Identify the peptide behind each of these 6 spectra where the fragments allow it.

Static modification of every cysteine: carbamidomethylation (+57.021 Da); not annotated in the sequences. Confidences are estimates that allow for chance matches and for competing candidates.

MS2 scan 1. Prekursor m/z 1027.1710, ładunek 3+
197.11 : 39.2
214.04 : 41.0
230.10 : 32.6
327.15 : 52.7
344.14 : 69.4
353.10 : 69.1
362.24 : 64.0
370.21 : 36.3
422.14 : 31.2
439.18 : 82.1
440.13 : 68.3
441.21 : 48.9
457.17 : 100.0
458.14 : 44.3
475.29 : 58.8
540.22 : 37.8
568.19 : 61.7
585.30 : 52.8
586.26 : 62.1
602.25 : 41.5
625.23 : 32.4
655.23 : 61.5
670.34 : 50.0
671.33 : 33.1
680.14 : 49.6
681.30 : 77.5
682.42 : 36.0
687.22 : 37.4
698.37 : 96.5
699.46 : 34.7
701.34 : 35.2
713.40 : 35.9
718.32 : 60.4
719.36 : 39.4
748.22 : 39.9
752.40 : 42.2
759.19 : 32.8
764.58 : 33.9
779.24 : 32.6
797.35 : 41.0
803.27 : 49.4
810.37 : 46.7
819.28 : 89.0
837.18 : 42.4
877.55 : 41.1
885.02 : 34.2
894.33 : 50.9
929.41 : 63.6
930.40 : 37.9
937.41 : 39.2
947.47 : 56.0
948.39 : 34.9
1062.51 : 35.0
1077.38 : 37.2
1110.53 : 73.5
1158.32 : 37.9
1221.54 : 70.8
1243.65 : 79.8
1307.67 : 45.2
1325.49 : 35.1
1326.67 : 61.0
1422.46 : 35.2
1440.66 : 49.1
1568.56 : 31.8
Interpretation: QIQSQLQQTQTNLENSQYQTNELSQK
Probability: 0.90
Explained intensity: 28% | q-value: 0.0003 | Protein: Methyltransferase FkbM family (Tery_2946, Q110G4) | Taxon: Trichodesmium erythraeum
Peak annotations:
197.11 : 39.2 (?)
214.04 : 41.0 (?)
230.10 : 32.6 (?)
327.15 : 52.7 (?)
344.14 : 69.4 (?)
353.10 : 69.1 (?)
362.24 : 64.0 (y3)
370.21 : 36.3 (b3)
422.14 : 31.2 (?)
439.18 : 82.1 (b4-H2O)
440.13 : 68.3 (?)
441.21 : 48.9 (?)
457.17 : 100.0 (b4)
458.14 : 44.3 (?)
475.29 : 58.8 (y4)
540.22 : 37.8 (?)
568.19 : 61.7 (?)
585.30 : 52.8 (b5)
586.26 : 62.1 (?)
602.25 : 41.5 (?)
625.23 : 32.4 (?)
655.23 : 61.5 (?)
670.34 : 50.0 (?)
671.33 : 33.1 (?)
680.14 : 49.6 (?)
681.30 : 77.5 (?)
682.42 : 36.0 (?)
687.22 : 37.4 (?)
698.37 : 96.5 (b6)
699.46 : 34.7 (b6 13C)
701.34 : 35.2 (?)
713.40 : 35.9 (?)
718.32 : 60.4 (y6)
719.36 : 39.4 (?)
748.22 : 39.9 (?)
752.40 : 42.2 (?)
759.19 : 32.8 (?)
764.58 : 33.9 (?)
779.24 : 32.6 (?)
797.35 : 41.0 (?)
803.27 : 49.4 (?)
810.37 : 46.7 (?)
819.28 : 89.0 (y7)
837.18 : 42.4 (?)
877.55 : 41.1 (?)
885.02 : 34.2 (?)
894.33 : 50.9 (?)
929.41 : 63.6 (?)
930.40 : 37.9 (?)
937.41 : 39.2 (?)
947.47 : 56.0 (y8)
948.39 : 34.9 (y8 13C)
1062.51 : 35.0 (?)
1077.38 : 37.2 (?)
1110.53 : 73.5 (y9)
1158.32 : 37.9 (?)
1221.54 : 70.8 (?)
1243.65 : 79.8 (?)
1307.67 : 45.2 (?)
1325.49 : 35.1 (y11)
1326.67 : 61.0 (?)
1422.46 : 35.2 (?)
1440.66 : 49.1 (?)
1568.56 : 31.8 (?)

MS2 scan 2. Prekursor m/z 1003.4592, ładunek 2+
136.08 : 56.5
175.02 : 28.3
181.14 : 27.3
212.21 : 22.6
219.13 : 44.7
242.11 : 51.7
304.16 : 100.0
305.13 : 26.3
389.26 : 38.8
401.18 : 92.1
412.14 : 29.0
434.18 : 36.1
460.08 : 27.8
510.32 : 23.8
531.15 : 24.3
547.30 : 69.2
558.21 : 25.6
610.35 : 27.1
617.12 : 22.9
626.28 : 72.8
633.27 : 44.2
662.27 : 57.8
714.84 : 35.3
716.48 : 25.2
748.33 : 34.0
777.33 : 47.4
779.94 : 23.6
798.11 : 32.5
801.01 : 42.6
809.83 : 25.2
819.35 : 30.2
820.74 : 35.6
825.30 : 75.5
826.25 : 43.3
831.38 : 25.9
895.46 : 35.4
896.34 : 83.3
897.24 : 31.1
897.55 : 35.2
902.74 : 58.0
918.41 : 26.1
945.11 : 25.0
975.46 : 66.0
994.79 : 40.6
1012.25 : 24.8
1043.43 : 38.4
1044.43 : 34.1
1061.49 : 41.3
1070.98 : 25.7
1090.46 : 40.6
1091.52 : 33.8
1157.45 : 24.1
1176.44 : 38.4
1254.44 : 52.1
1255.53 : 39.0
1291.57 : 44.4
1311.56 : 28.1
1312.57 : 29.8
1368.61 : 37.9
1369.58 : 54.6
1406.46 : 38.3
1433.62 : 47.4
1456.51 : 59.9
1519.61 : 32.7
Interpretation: YQGTTSGGPNFAYDLCVR
Probability: 0.99
Explained intensity: 27% | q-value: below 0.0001 | Protein: AMP-dependent synthetase and ligase (Tery_1972, Q113V1) | Taxon: Trichodesmium erythraeum
Peak annotations:
136.08 : 56.5 (?)
175.02 : 28.3 (y1)
181.14 : 27.3 (?)
212.21 : 22.6 (?)
219.13 : 44.7 (?)
242.11 : 51.7 (?)
304.16 : 100.0 (?)
305.13 : 26.3 (?)
389.26 : 38.8 (?)
401.18 : 92.1 (?)
412.14 : 29.0 (?)
434.18 : 36.1 (y3)
460.08 : 27.8 (?)
510.32 : 23.8 (?)
531.15 : 24.3 (?)
547.30 : 69.2 (y4)
558.21 : 25.6 (?)
610.35 : 27.1 (a6)
617.12 : 22.9 (?)
626.28 : 72.8 (?)
633.27 : 44.2 (?)
662.27 : 57.8 (y5)
714.84 : 35.3 (?)
716.48 : 25.2 (?)
748.33 : 34.0 (?)
777.33 : 47.4 (?)
779.94 : 23.6 (?)
798.11 : 32.5 (?)
801.01 : 42.6 (?)
809.83 : 25.2 (?)
819.35 : 30.2 (?)
820.74 : 35.6 (?)
825.30 : 75.5 (y6)
826.25 : 43.3 (y6 13C)
831.38 : 25.9 (b9-H2O)
895.46 : 35.4 (?)
896.34 : 83.3 (y7)
897.24 : 31.1 (y7 13C)
897.55 : 35.2 (?)
902.74 : 58.0 (?)
918.41 : 26.1 (?)
945.11 : 25.0 (?)
975.46 : 66.0 (?)
994.79 : 40.6 (?)
1012.25 : 24.8 (?)
1043.43 : 38.4 (y8)
1044.43 : 34.1 (?)
1061.49 : 41.3 (?)
1070.98 : 25.7 (?)
1090.46 : 40.6 (?)
1091.52 : 33.8 (?)
1157.45 : 24.1 (y9)
1176.44 : 38.4 (?)
1254.44 : 52.1 (y10)
1255.53 : 39.0 (y10 13C)
1291.57 : 44.4 (?)
1311.56 : 28.1 (y11)
1312.57 : 29.8 (?)
1368.61 : 37.9 (y12)
1369.58 : 54.6 (?)
1406.46 : 38.3 (?)
1433.62 : 47.4 (?)
1456.51 : 59.9 (?)
1519.61 : 32.7 (?)

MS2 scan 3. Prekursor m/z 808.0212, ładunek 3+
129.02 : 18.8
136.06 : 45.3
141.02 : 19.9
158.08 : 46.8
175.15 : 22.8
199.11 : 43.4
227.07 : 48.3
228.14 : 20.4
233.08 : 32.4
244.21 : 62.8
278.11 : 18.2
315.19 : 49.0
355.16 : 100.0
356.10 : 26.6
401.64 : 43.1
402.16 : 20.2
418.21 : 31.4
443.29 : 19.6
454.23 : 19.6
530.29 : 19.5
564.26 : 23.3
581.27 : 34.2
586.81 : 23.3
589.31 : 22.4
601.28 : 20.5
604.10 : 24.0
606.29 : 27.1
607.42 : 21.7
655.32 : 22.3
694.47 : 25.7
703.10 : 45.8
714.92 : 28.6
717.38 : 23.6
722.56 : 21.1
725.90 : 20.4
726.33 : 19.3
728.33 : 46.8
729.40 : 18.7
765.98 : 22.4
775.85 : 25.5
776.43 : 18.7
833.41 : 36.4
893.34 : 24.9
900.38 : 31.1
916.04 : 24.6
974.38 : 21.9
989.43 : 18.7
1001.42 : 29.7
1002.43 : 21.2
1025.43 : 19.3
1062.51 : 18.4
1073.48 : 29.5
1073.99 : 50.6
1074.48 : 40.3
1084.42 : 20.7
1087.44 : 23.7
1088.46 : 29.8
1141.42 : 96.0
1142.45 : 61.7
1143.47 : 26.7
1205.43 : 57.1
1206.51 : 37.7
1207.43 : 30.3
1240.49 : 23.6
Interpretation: NAPEQVSNMM(+15.99)VGM(+15.99)TGDFYKDR
Probability: 0.45
Alternative assignments: NAPEQVSNM(+15.99)MVGM(+15.99)TGDFYKDR, probability 0.40
These differ only in where the modification sits.
Protein: Nitroreductase (Tery_2657, Q111H3) | Taxon: Trichodesmium erythraeum
Peak annotations under the best match:
129.02 : 18.8 (?)
136.06 : 45.3 (imm(Y))
141.02 : 19.9 (?)
158.08 : 46.8 (a2)
175.15 : 22.8 (y1)
199.11 : 43.4 (?)
227.07 : 48.3 (?)
228.14 : 20.4 (?)
233.08 : 32.4 (?)
244.21 : 62.8 (?)
278.11 : 18.2 (?)
315.19 : 49.0 (?)
355.16 : 100.0 (?)
356.10 : 26.6 (?)
401.64 : 43.1 (?)
402.16 : 20.2 (?)
418.21 : 31.4 (y3)
443.29 : 19.6 (?)
454.23 : 19.6 (?)
530.29 : 19.5 (?)
564.26 : 23.3 (y4-NH3)
581.27 : 34.2 (y4)
586.81 : 23.3 (?)
589.31 : 22.4 (?)
601.28 : 20.5 (?)
604.10 : 24.0 (?)
606.29 : 27.1 (?)
607.42 : 21.7 (?)
655.32 : 22.3 (?)
694.47 : 25.7 (?)
703.10 : 45.8 (?)
714.92 : 28.6 (?)
717.38 : 23.6 (y12-H2O(2+))
722.56 : 21.1 (?)
725.90 : 20.4 (?)
726.33 : 19.3 (b7)
728.33 : 46.8 (y5)
729.40 : 18.7 (y5 13C)
765.98 : 22.4 (?)
775.85 : 25.5 (?)
776.43 : 18.7 (?)
833.41 : 36.4 (?)
893.34 : 24.9 (?)
900.38 : 31.1 (y7)
916.04 : 24.6 (?)
974.38 : 21.9 (?)
989.43 : 18.7 (?)
1001.42 : 29.7 (y8)
1002.43 : 21.2 (y8 13C)
1025.43 : 19.3 (?)
1062.51 : 18.4 (?)
1073.48 : 29.5 (?)
1073.99 : 50.6 (?)
1074.48 : 40.3 (?)
1084.42 : 20.7 (?)
1087.44 : 23.7 (?)
1088.46 : 29.8 (?)
1141.42 : 96.0 (?)
1142.45 : 61.7 (?)
1143.47 : 26.7 (?)
1205.43 : 57.1 (y10)
1206.51 : 37.7 (y10 13C)
1207.43 : 30.3 (?)
1240.49 : 23.6 (?)

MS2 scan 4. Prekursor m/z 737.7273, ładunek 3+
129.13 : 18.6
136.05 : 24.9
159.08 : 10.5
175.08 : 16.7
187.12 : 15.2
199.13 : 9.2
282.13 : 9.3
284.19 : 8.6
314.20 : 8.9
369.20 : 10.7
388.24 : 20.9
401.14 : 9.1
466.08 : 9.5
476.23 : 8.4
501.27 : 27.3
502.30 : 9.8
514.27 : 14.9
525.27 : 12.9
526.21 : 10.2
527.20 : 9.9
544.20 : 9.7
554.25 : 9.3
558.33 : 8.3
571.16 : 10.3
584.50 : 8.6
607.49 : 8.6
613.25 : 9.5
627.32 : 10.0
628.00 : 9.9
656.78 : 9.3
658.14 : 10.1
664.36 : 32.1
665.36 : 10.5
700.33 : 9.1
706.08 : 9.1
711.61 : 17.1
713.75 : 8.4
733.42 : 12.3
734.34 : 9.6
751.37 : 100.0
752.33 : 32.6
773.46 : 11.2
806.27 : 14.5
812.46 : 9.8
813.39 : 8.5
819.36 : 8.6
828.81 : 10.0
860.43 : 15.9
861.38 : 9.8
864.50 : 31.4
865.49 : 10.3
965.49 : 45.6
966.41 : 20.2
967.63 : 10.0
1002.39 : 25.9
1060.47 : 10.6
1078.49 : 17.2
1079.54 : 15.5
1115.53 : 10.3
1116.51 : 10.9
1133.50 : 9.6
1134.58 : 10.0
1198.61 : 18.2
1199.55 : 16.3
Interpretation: AKELM(+15.99)TEGGSILTLSYLGGVR
Probability: 0.90
Explained intensity: 46% | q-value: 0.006 | Protein: Enoyl-[acyl-carrier-protein] reductase [NADH] (fabI, Q93DR0) | Taxon: Trichodesmium erythraeum
Peak annotations:
129.13 : 18.6 (?)
136.05 : 24.9 (imm(Y))
159.08 : 10.5 (?)
175.08 : 16.7 (y1)
187.12 : 15.2 (?)
199.13 : 9.2 (?)
282.13 : 9.3 (?)
284.19 : 8.6 (?)
314.20 : 8.9 (?)
369.20 : 10.7 (?)
388.24 : 20.9 (y4)
401.14 : 9.1 (?)
466.08 : 9.5 (?)
476.23 : 8.4 (?)
501.27 : 27.3 (y5)
502.30 : 9.8 (y5 13C)
514.27 : 14.9 (?)
525.27 : 12.9 (?)
526.21 : 10.2 (?)
527.20 : 9.9 (?)
544.20 : 9.7 (?)
554.25 : 9.3 (?)
558.33 : 8.3 (b11-H2O(2+))
571.16 : 10.3 (?)
584.50 : 8.6 (?)
607.49 : 8.6 (?)
613.25 : 9.5 (?)
627.32 : 10.0 (?)
628.00 : 9.9 (?)
656.78 : 9.3 (?)
658.14 : 10.1 (?)
664.36 : 32.1 (y6)
665.36 : 10.5 (y6 13C)
700.33 : 9.1 (?)
706.08 : 9.1 (?)
711.61 : 17.1 (?)
713.75 : 8.4 (?)
733.42 : 12.3 (?)
734.34 : 9.6 (?)
751.37 : 100.0 (y7)
752.33 : 32.6 (y7 13C)
773.46 : 11.2 (?)
806.27 : 14.5 (?)
812.46 : 9.8 (?)
813.39 : 8.5 (?)
819.36 : 8.6 (b7)
828.81 : 10.0 (?)
860.43 : 15.9 (?)
861.38 : 9.8 (?)
864.50 : 31.4 (y8)
865.49 : 10.3 (y8 13C)
965.49 : 45.6 (y9)
966.41 : 20.2 (y9 13C)
967.63 : 10.0 (?)
1002.39 : 25.9 (b10-H2O)
1060.47 : 10.6 (?)
1078.49 : 17.2 (?)
1079.54 : 15.5 (?)
1115.53 : 10.3 (b11-H2O)
1116.51 : 10.9 (?)
1133.50 : 9.6 (b11)
1134.58 : 10.0 (?)
1198.61 : 18.2 (?)
1199.55 : 16.3 (?)

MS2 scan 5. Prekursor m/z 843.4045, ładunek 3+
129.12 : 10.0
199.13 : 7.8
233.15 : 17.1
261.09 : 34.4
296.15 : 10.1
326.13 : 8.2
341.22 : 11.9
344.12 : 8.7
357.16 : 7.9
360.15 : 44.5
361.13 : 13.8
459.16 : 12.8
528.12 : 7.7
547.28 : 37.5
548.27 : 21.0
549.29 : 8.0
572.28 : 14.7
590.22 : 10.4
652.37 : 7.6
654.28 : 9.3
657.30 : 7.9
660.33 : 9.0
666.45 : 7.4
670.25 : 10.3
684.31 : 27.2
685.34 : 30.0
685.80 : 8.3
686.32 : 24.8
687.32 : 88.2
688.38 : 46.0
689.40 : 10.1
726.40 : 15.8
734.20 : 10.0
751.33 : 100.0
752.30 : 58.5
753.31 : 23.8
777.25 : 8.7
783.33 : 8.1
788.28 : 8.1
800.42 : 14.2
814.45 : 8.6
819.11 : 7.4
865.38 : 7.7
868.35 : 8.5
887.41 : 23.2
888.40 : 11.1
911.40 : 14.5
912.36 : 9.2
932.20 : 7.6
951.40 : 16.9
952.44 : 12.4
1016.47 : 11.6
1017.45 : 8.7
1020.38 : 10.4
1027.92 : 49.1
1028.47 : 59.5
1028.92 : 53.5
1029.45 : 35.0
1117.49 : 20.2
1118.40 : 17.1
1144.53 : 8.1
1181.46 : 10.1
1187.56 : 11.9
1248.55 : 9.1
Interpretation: SKQDLIEM(+15.99)EGTVTESLPNAM(+15.99)FR
Probability: 0.90
Explained intensity: 25% | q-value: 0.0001 | Protein: Translation initiation factor IF-1 (infA, Q110C7) | Taxon: Trichodesmium erythraeum
Peak annotations:
129.12 : 10.0 (?)
199.13 : 7.8 (b2-NH3)
233.15 : 17.1 (?)
261.09 : 34.4 (?)
296.15 : 10.1 (?)
326.13 : 8.2 (b3-H2O)
341.22 : 11.9 (?)
344.12 : 8.7 (b3)
357.16 : 7.9 (?)
360.15 : 44.5 (?)
361.13 : 13.8 (?)
459.16 : 12.8 (b4)
528.12 : 7.7 (?)
547.28 : 37.5 (?)
548.27 : 21.0 (?)
549.29 : 8.0 (?)
572.28 : 14.7 (b5)
590.22 : 10.4 (?)
652.37 : 7.6 (?)
654.28 : 9.3 (y5)
657.30 : 7.9 (a6)
660.33 : 9.0 (?)
666.45 : 7.4 (?)
670.25 : 10.3 (?)
684.31 : 27.2 (?)
685.34 : 30.0 (b6)
685.80 : 8.3 (?)
686.32 : 24.8 (?)
687.32 : 88.2 (?)
688.38 : 46.0 (?)
689.40 : 10.1 (?)
726.40 : 15.8 (?)
734.20 : 10.0 (?)
751.33 : 100.0 (y6)
752.30 : 58.5 (y6 13C)
753.31 : 23.8 (?)
777.25 : 8.7 (?)
783.33 : 8.1 (?)
788.28 : 8.1 (?)
800.42 : 14.2 (?)
814.45 : 8.6 (b7)
819.11 : 7.4 (?)
865.38 : 7.7 (?)
868.35 : 8.5 (?)
887.41 : 23.2 (?)
888.40 : 11.1 (?)
911.40 : 14.5 (?)
912.36 : 9.2 (?)
932.20 : 7.6 (?)
951.40 : 16.9 (y8)
952.44 : 12.4 (y8 13C)
1016.47 : 11.6 (?)
1017.45 : 8.7 (?)
1020.38 : 10.4 (?)
1027.92 : 49.1 (?)
1028.47 : 59.5 (?)
1028.92 : 53.5 (?)
1029.45 : 35.0 (?)
1117.49 : 20.2 (?)
1118.40 : 17.1 (?)
1144.53 : 8.1 (?)
1181.46 : 10.1 (y10)
1187.56 : 11.9 (?)
1248.55 : 9.1 (b11)

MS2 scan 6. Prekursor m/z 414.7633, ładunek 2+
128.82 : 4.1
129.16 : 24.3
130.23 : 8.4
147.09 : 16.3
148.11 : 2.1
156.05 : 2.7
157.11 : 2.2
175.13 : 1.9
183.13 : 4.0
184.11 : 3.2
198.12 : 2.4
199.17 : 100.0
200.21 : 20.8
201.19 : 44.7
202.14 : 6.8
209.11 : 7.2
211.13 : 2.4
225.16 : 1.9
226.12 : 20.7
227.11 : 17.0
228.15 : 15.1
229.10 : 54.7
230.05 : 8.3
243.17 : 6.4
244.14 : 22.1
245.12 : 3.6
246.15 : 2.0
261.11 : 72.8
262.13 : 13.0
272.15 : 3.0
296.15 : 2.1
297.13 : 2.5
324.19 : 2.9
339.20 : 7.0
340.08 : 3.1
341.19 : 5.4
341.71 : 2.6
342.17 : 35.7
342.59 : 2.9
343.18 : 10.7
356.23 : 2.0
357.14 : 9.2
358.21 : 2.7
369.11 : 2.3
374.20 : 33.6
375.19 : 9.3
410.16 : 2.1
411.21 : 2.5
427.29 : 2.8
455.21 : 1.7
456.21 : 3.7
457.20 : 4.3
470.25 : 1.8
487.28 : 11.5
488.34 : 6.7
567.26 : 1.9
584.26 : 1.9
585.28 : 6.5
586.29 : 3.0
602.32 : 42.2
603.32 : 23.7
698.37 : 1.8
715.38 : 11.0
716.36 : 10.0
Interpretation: LIDILNK
Probability: 0.99
Explained intensity: 57% | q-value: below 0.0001 | Protein: Isocitrate dehydrogenase [NADP] (Tery_0071, Q11A94) | Taxon: Trichodesmium erythraeum
Peak annotations:
128.82 : 4.1 (?)
129.16 : 24.3 (y1-H2O)
130.23 : 8.4 (?)
147.09 : 16.3 (y1)
148.11 : 2.1 (?)
156.05 : 2.7 (?)
157.11 : 2.2 (?)
175.13 : 1.9 (?)
183.13 : 4.0 (?)
184.11 : 3.2 (?)
198.12 : 2.4 (?)
199.17 : 100.0 (a2)
200.21 : 20.8 (?)
201.19 : 44.7 (?)
202.14 : 6.8 (?)
209.11 : 7.2 (b2-H2O)
211.13 : 2.4 (?)
225.16 : 1.9 (?)
226.12 : 20.7 (?)
227.11 : 17.0 (b2)
228.15 : 15.1 (?)
229.10 : 54.7 (?)
230.05 : 8.3 (?)
243.17 : 6.4 (y2-H2O)
244.14 : 22.1 (y2-NH3 or y4(2+))
245.12 : 3.6 (?)
246.15 : 2.0 (?)
261.11 : 72.8 (y2)
262.13 : 13.0 (?)
272.15 : 3.0 (?)
296.15 : 2.1 (?)
297.13 : 2.5 (?)
324.19 : 2.9 (b3-H2O)
339.20 : 7.0 (?)
340.08 : 3.1 (?)
341.19 : 5.4 (?)
341.71 : 2.6 (?)
342.17 : 35.7 (b3)
342.59 : 2.9 (?)
343.18 : 10.7 (?)
356.23 : 2.0 (y3-H2O)
357.14 : 9.2 (y3-NH3)
358.21 : 2.7 (?)
369.11 : 2.3 (?)
374.20 : 33.6 (y3)
375.19 : 9.3 (y3 13C)
410.16 : 2.1 (?)
411.21 : 2.5 (?)
427.29 : 2.8 (a4)
455.21 : 1.7 (b4)
456.21 : 3.7 (?)
457.20 : 4.3 (?)
470.25 : 1.8 (?)
487.28 : 11.5 (y4)
488.34 : 6.7 (?)
567.26 : 1.9 (?)
584.26 : 1.9 (y5-H2O)
585.28 : 6.5 (y5-NH3)
586.29 : 3.0 (y5-NH3 13C)
602.32 : 42.2 (y5)
603.32 : 23.7 (?)
698.37 : 1.8 (?)
715.38 : 11.0 (y6)
716.36 : 10.0 (?)

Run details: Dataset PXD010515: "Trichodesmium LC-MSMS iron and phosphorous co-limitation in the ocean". Sample: Trichodesmium erythraeum IMS101. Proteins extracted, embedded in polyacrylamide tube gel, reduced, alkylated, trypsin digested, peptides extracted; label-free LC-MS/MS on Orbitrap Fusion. Recorded for this sample: strain: IMS101. Proteolysis was carried out with trypsin. Data acquired on Orbitrap Fusion. MS2 resolution: low (0.5 m/z tolerance).